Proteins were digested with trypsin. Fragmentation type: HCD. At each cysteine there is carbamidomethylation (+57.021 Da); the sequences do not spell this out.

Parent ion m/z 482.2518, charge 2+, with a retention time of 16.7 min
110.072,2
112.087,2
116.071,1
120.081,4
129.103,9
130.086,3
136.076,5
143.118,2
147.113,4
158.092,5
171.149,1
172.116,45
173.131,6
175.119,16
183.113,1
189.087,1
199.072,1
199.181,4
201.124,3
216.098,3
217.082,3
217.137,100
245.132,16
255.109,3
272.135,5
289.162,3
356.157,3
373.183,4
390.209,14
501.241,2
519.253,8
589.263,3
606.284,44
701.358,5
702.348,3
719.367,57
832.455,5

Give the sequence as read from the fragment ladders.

The 2+ precursor at m/z 482.2518 corresponds to a neutral mass of 962.489 Da.

Take water plus a proton (19.018) as the start and read the y series from the C-terminus:
y1 175.119: +156.101 = R
y2 289.162: +114.043 = N
y3 390.209: +101.047 = T
y4 519.253: +129.044 = E
y5 606.284: +87.031 = S
y6 719.367: +113.083 = L/I
y7 832.455: +113.088 = L/I
From the end of the y ladder to the whole peptide (MH+): 131.04 = M

We match the spectrum to MIISETNR, calculated mass 962.486 Da. The mass differences alone cannot distinguish L from I.

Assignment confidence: confident
Assigned peaks: 175.119 [y_1] | 289.162 [y_2] | 390.209 [y_3] | 519.253 [y_4] | 606.284 [y_5] | 719.367 [y_6] | 832.455 [y_7] | 245.132 [b_2] | 158.092 [y_1-NH3] | 272.135 [y_2-NH3] | 373.183 [y_3-NH3] | 501.241 [y_4-H2O] | 589.263 [y_5-NH3] | 701.358 [y_6-H2O] | 702.348 [y_6-NH3] | 217.137 [a_2] | 183.113 [internal IS-H2O] | 189.087 [internal SE-CO] | 199.072 [internal SE-H2O] | 201.124 [internal IS] | 216.098 [internal TN] | 217.082 [internal SE] | 112.087 [imm R-NH3]